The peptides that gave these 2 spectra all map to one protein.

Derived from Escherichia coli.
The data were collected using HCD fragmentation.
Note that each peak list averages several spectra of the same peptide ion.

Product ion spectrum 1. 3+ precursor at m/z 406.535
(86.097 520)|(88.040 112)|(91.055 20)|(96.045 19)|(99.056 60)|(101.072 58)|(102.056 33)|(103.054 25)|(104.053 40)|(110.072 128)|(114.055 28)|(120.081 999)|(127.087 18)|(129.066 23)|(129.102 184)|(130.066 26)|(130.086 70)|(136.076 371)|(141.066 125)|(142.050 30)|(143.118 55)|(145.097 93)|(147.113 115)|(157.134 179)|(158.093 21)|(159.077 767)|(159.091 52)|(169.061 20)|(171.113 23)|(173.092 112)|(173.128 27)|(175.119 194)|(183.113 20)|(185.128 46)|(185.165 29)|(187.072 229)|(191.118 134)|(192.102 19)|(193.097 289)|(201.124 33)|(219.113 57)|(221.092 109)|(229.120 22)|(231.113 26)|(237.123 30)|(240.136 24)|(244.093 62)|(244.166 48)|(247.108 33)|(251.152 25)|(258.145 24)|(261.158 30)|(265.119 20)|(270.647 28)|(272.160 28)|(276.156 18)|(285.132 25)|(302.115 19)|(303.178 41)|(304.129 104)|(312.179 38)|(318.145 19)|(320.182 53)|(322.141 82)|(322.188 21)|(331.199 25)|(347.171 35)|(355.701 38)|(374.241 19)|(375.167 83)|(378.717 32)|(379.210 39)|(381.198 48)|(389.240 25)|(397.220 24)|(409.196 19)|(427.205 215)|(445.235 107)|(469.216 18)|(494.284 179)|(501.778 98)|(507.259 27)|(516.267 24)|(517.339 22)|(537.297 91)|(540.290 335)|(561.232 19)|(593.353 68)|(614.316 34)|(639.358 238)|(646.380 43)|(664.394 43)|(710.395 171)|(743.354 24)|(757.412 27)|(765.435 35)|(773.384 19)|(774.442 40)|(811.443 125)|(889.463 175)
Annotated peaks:
175.119,y1 +R
312.179,y2 +H
427.205,y3 +S[Formyl]
540.290,y4 +I
270.647,y4++
639.358,y5 +V
320.182,y5++
710.395,y6 +A
355.701,y6++
811.443,y7 +T
516.267,y9++ +GY
187.072,b2 +DA
244.093,b3 +G
158.093,y1-NH3
409.196,y3-H2O
397.220,y7-H2O++
507.259,y9-H2O++
169.061,b2-H2O
561.232,b6-H2O
773.384,b8-H2O
88.040,a1
159.077,a2
101.072,internal-AG-CO
129.066,internal-AG
143.118,internal-AV-CO
145.097,internal-TA-CO
171.113,internal-AV
173.092,internal-TA
193.097,internal-GY-CO
201.124,internal-IS[Formyl]-CO
221.092,internal-GY
229.120,internal-IS[Formyl]
237.123,internal-YT-CO
247.108,internal-YT-H2O
265.119,internal-YT
272.160,internal-TAV
304.129,internal-GYT-H2O
322.141,internal-GYT
86.097,Imm-L/I
110.072,Imm-H
136.076,Imm-Y
First choice: DAGYTAVIS[Formyl]HR
Match confidence: 0.99

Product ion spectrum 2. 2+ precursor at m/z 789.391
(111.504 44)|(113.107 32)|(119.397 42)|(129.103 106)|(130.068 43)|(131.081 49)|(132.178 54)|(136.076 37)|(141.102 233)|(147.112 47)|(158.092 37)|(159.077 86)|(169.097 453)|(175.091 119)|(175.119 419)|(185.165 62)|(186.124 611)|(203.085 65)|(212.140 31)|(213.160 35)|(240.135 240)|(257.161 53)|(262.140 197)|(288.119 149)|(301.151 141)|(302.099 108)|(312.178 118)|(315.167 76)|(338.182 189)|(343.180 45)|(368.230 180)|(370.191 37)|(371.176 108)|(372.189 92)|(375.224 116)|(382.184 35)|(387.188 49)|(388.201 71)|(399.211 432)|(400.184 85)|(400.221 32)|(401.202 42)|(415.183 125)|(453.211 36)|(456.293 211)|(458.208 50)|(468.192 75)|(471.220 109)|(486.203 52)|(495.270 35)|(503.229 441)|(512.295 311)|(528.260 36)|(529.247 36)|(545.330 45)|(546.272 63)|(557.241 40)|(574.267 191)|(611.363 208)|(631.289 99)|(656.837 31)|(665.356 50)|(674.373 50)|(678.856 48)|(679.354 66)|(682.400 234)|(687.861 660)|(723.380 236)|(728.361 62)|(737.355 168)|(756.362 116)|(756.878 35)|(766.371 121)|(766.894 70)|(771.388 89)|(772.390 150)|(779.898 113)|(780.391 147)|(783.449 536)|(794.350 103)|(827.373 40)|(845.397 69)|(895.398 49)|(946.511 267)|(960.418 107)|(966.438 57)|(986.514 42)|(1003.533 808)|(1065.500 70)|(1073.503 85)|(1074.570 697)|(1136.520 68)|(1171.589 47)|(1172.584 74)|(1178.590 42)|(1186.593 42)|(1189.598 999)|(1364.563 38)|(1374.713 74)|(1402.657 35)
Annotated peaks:
175.119,y1 +R
312.178,y2 +H
399.211,y3 +S
512.295,y4 +I
611.363,y5 +V
682.400,y6 +A
783.449,y7 +T
946.511,y8 +Y
1003.533,y9 +G
1074.570,y10 +A
1189.598,y11 +D
203.085,b2 +MA
158.092,y1-NH3
382.184,y3-NH3
495.270,y4-NH3
986.514,y9-NH3
1171.589,y11-H2O
679.354,y12-H2O++
371.176,b3-H2O
486.203,b4-H2O
557.241,b5-H2O
175.091,a2
780.391,precursor-H2O++
185.165,internal-VI-CO
213.160,internal-VI
338.182,internal-ISH
136.076,Imm-Y
First choice: MAK[Carboxymethyl]DAGYTAVISHR
Match confidence: 0.99

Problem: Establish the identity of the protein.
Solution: Enolase (eno, P0A6P9).

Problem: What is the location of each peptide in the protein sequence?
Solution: MAKDAGYTAVISHR (358-371), DAGYTAVISHR (361-371).

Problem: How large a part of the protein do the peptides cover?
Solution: Coverage by residue: 14 of 432 (3%).